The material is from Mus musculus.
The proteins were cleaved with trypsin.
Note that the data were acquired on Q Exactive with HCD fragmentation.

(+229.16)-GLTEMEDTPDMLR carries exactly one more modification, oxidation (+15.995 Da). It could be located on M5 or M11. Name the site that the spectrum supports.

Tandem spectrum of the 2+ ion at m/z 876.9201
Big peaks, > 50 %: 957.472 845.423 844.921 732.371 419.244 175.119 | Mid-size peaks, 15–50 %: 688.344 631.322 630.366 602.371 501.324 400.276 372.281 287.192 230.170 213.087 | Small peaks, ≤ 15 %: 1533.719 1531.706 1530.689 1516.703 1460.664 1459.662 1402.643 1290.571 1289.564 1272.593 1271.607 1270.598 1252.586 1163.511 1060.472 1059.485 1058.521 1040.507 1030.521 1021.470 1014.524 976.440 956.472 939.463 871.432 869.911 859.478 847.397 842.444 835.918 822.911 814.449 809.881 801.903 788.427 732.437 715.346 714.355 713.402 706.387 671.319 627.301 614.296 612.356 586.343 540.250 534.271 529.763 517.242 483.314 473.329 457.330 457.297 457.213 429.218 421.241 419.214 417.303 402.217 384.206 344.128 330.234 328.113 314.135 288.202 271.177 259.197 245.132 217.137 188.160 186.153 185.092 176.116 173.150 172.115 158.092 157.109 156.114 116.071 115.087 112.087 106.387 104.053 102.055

It is on M5, making the peptide (+229.16)-GLTEM(+15.99)EDTPDMLR. The signal assigned to y_3 at 419.244, y_5 at 631.322 and y_6 at 732.371 is compatible with M5 and not with M11.

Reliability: 99%
Ions assigned:
y_1	175.119
y_2	288.202
y_3	419.244
y_4	534.271
y_5	631.322
y_6	732.371
y_7	847.397
y_8	976.440
b_1	287.192
b_2	400.276
b_3	501.324
b_4	630.366
b_7	1021.470
y_1-H2O	157.109
y_1-NH3	158.092
y_2-NH3	271.177
y_3-NH3	402.217
y_4-NH3	517.242
y_5-NH3	614.296
y_6-H2O	714.355
y_6-NH3	715.346
y_11-CH4SO	1289.564
y_12-CH4SO	1402.643
b_3-H2O	483.314
b_4-H2O	612.356
b_5-CH4SO	713.402
b_6-CH4SO	842.444
b_7-CH4SO	957.472
b_8-CH4SO	1058.521
b_10-CH4SO	1270.598
a_1	259.197
a_2	372.281
a_3	473.329
a_4	602.371
prec-CH4SO++	844.921
internal-PD-CO	185.092
internal-PD	213.087
internal-ML-CO	217.137
internal-ML	245.132
internal-DTP	314.135
internal-PDM	344.128
internal-PDML	457.213
imm(E)	102.055
imm(M)	104.053
imm(R-NH3)	112.087
cleaved tag	230.170
prec-CH4SO++ iso1	845.423
b_10-CH4SO iso1	1271.607
y_11-CH4SO iso1	1290.571